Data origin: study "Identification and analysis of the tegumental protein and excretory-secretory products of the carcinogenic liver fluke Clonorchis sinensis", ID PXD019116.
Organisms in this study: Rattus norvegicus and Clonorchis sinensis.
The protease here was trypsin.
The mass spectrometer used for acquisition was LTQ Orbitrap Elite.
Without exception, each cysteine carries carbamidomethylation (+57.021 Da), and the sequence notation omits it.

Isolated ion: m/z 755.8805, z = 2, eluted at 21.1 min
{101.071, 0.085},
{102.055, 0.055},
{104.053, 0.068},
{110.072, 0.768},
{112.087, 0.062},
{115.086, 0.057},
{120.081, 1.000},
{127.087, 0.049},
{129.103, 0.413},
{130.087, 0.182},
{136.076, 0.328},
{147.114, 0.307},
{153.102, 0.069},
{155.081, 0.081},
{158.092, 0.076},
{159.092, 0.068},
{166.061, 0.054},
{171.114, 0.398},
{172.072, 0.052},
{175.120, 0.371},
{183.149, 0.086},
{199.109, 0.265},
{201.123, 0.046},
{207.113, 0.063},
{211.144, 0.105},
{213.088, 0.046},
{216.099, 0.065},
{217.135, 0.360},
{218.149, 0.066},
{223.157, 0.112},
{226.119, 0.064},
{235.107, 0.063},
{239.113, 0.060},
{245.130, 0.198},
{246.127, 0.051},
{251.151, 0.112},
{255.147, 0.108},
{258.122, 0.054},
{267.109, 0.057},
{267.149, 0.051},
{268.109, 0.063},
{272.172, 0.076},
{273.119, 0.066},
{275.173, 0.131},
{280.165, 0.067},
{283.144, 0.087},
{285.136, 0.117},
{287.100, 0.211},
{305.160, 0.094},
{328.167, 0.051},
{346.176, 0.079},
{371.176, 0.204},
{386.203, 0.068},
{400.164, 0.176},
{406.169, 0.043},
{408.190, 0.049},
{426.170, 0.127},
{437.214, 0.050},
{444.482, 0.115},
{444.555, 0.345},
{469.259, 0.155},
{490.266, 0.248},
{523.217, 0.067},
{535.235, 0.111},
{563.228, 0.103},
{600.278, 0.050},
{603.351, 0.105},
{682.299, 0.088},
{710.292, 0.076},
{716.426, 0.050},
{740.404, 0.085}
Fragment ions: 147.114 = y(1) +K, 218.149 = y(2) +A, 275.173 = y(3) +G, 490.266 = y(5) +SQ, 603.351 = y(6) +I, 740.404 = y(7) +H, 199.109 = b(2) +TP, 346.176 = b(3) +F, 129.103 = y(1)-H2O, 130.087 = y(1)-NH3, 201.123 = y(2)-NH3, 386.203 = y(4)-NH3, 328.167 = b(3)-H2O, 171.114 = a(2), 216.099 = int SQ, 217.135 = int PF-CO, 223.157 = int HI-CO, 245.130 = int PF, 251.151 = int HI, 273.119 = int SQG, 285.136 = int FH, 400.164 = int DFH, 426.170 = int FYD, 563.228 = int YDFH, 101.071 = immonium Q, 110.072 = immonium H, 120.081 = immonium F, 136.076 = immonium Y
Ranking: {"TPFYDFHISQGAK": "confident, 99%"}
Formula: C71H99N17O20
Theoretical neutral mass: 1509.7252 Da
Matched intensity: 61%
Backbone bonds with an ion: 8 of 12
Protein's organism: Clonorchis sinensis
Neutral mass: 1509.746 Da
Order taken from the database: T1-P2, Y4-F6, S9-Q10